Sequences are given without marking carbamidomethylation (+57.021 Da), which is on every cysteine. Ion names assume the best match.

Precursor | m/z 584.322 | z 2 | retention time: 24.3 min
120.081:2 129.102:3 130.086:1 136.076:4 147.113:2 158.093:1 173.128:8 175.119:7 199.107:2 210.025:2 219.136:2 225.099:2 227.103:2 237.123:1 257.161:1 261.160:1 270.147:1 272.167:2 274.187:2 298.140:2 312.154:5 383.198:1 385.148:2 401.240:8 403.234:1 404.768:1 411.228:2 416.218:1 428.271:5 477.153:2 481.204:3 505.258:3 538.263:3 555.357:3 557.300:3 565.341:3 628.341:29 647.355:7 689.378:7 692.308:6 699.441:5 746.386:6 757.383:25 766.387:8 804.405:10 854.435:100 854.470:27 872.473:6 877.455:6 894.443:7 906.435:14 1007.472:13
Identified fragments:
175.119,y1 +R
557.300,y5
628.341,y6 +A
757.383,y7 +E
854.435,y8 +P
158.093,y1-17
270.147,y5-18^2
173.128,a2
199.107,internal PE-28
227.103,internal PE
298.140,internal PEA
Peptide call: SIIPEAEPVGR
Conf.: very strong
PTMs: none | Cleavages seen: 5 of 10 | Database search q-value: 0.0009 | Protein match: PPIase cyclophilin-type domain-containing protein (CHLRE_12g561000v5, A0A2K3D5H7) | Taxon: Chlamydomonas reinhardtii | Neutral mass: 1166.629 Da | Stretches of unproven order: S1-I3, E7-G10

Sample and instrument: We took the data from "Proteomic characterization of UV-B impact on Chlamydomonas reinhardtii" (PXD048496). The sample under study is from Chlamydomonas reinhardtii. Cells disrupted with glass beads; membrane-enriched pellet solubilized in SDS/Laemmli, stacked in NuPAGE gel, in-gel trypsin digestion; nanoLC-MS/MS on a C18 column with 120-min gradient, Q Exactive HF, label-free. Experimental condition: material: cells, membrane-enriched pellet; treatment: control (UV-B blocked); time: 16 h; medium: High Salt Medium. Digestion: trypsin. For these measurements the instrument was Q Exactive HF.